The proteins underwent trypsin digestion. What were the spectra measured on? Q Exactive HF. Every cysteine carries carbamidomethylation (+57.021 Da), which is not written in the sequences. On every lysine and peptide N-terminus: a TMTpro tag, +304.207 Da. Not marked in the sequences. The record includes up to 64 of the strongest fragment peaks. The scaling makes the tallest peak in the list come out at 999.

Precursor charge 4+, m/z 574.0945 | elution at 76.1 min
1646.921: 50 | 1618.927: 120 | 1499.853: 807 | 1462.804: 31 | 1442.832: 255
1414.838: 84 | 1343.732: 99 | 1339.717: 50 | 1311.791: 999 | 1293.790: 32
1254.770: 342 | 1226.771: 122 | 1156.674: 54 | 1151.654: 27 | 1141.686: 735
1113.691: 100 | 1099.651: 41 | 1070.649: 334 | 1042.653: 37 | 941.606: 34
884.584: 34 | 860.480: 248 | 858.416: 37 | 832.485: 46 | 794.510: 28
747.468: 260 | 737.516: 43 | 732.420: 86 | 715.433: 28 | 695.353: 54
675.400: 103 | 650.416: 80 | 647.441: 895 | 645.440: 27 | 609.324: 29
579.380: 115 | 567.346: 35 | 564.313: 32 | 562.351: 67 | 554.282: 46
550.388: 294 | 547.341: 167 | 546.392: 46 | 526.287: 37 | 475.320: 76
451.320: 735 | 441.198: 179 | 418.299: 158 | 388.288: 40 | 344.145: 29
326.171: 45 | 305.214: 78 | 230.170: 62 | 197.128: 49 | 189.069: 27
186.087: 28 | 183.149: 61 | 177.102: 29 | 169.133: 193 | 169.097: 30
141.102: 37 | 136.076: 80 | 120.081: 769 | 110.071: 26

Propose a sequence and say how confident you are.
  KFGEAIGMGFPVK (confidence 99%)

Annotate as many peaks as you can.
120.081 F immonium, 169.133 PV-CO internal, 189.069 GM internal, 197.128 PV internal, 305.214 intact tag, 451.320 y1, 550.388 y2, 647.441 y3, 737.516 b1, 794.510 y4, 884.584 b2, 941.606 b3, 1042.653 a4, 1070.649 b4, 1113.691 a5, 1141.686 b5, 1226.771 a6, 1254.770 b6, 1293.790 b7-H2O, 1311.791 b7, 1414.838 a8, 1442.832 b8, 1499.853 b9, 1618.927 a10, 1646.921 b10

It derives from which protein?
General transcription factor II-I (Gtf2i, Q5U2Y1), residues 860 to 872.

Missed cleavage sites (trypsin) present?
1 found, after K1.

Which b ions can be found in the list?
b1, b2, b3, b4, b5, b6, b7, b8, b9 and b10.